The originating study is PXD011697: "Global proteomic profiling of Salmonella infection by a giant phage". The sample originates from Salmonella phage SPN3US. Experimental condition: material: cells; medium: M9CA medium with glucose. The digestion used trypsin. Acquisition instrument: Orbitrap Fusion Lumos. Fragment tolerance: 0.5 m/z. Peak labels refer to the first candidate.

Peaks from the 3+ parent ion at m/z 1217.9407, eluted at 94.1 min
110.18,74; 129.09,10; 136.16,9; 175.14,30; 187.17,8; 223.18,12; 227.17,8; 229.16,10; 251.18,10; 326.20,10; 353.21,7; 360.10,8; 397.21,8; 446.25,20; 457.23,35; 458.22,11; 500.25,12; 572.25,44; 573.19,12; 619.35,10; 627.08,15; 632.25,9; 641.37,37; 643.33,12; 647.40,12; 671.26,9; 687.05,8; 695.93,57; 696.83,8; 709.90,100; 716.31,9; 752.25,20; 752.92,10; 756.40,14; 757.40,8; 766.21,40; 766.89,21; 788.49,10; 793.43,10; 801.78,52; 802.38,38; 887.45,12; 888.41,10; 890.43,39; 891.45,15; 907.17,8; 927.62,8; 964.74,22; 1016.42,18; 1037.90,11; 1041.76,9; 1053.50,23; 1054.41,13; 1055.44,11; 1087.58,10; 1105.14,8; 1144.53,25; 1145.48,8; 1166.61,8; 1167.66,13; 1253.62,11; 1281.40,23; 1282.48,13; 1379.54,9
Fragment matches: {"110.18": "imm. H", "129.09": "a1+", "136.16": "imm. Y", "175.14": "y1+", "229.16": "y2-NH3+ or b4++", "397.21": "y7++", "446.25": "y4+", "457.23": "b4+", "458.22": "b4+ iso1", "572.25": "b5+", "573.19": "b5+ iso1", "643.33": "b6+", "709.90": "b12++", "756.40": "b7+", "757.40": "b7+ iso1", "766.21": "b13++", "793.43": "y7+", "801.78": "b14++", "887.45": "b8+", "890.43": "y8+", "891.45": "y8+ iso1", "907.17": "b16++", "964.74": "b17++", "1016.42": "b9+", "1037.90": "b18++", "1053.50": "y9+", "1054.41": "y9+ iso1", "1087.58": "b19++", "1144.53": "b10+", "1145.48": "b10+ iso1", "1166.61": "y10+"}
Rank 1: RGQDDAIMEQHHIAPIDM[Oxidation]VVVNLYPFAETVAR
Probability: 99%
Modifications: oxidation on M18 | Formula: C160H251N45O49S2 | Theoretical neutral mass: 3650.7974 Da | Error: +0.8 ppm | Explained intensity: 60% | Neutral mass: 3650.800 Da | Residues the ladder does not order: R1-D4, P15-I16, V20-N22, F26-E28, T29-A31